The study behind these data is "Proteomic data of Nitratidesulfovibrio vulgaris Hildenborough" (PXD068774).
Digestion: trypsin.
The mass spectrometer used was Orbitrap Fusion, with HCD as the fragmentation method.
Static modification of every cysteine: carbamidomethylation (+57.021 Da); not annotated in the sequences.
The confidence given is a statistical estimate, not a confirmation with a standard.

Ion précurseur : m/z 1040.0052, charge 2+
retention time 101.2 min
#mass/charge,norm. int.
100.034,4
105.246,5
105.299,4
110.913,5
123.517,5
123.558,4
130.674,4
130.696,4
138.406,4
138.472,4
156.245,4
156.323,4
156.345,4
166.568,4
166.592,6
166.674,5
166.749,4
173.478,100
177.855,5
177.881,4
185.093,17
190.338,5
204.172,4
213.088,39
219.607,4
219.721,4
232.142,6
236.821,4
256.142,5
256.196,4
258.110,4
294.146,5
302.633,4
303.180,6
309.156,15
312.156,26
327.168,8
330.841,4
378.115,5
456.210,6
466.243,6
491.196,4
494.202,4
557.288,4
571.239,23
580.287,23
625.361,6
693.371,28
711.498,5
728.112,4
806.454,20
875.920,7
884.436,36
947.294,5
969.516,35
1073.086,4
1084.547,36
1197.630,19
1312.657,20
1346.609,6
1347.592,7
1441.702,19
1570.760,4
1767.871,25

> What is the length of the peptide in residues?
The peptide is 18 residues long.

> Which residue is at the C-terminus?
Arginine (R).

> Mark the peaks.
- b2, 213.088
- y9, 1084.547
- y15++, 884.436
- y8, 969.516
- y6, 693.371
- b3, 312.156
- y15, 1767.871
- y5, 580.287
- internal PTQED, 571.239
- y11, 1312.657
- y7, 806.454
- y12, 1441.702
- y10, 1197.630
- a2, 185.093
- internal PTQ-H2O, 309.156
- internal PTQ, 327.168
- y15-NH3++, 875.920
- y3, 303.180
- y4, 466.243
- y2, 232.142
- internal PTQE, 456.210
- b3-H2O, 294.146
- internal QE, 258.110

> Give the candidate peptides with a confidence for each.
DPVPTQEDIDYLLNYAGR
Conf.: 99%
Lower-ranked matches: -